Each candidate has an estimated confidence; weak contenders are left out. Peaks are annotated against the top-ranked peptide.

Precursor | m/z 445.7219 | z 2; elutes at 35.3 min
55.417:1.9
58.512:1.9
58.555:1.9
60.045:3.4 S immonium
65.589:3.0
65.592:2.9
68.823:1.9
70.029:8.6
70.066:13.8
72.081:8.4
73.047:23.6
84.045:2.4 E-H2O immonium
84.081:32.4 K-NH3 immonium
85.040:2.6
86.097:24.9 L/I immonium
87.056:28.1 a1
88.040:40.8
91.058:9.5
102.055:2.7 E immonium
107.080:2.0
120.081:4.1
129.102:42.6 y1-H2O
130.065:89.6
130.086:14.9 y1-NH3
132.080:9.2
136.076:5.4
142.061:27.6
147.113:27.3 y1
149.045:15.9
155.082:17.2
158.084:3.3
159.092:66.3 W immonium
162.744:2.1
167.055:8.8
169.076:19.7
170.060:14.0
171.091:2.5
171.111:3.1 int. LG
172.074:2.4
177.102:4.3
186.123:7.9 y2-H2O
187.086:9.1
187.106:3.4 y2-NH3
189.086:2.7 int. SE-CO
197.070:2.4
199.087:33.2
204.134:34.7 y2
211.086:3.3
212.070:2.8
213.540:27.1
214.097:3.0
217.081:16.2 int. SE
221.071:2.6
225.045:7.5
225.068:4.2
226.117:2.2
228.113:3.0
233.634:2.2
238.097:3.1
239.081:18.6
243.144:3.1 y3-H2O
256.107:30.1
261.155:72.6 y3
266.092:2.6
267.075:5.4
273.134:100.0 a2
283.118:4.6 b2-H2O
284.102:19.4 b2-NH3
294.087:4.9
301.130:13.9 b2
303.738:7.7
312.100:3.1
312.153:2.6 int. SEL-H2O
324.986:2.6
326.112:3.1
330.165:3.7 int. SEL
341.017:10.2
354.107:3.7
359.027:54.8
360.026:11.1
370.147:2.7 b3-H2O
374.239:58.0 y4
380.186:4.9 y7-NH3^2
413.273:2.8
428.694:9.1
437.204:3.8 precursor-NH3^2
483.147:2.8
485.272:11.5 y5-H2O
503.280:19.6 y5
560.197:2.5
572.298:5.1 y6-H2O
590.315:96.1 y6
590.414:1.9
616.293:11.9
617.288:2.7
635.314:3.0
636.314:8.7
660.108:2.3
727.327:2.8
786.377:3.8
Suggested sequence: NWSELGGK (near certain, 99%)
Modified residues: none; Chemical formula: C39H59N11O13; Calculated mass: 889.4294 Da; Share of listed intensity explained: 52%; Backbone bonds with an ion: 6 of 7; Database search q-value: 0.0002; Precursor neutral mass: 889.429 Da; Order taken from the database: N1-W2

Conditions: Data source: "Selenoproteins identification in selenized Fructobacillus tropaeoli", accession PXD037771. Sample: Fructobacillus tropaeoli. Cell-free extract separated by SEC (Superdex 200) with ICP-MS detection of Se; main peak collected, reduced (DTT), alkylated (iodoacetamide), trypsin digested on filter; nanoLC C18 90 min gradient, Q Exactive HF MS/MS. Sample conditions: strain: CRL 2034; material: cell-free extract; medium: MRSf; time: 24 h growth; extract: size-exclusion chromatography selenium peak fraction, trypsin digest. Proteolysis was carried out with trypsin. These are HCD spectra acquired on Q Exactive HF.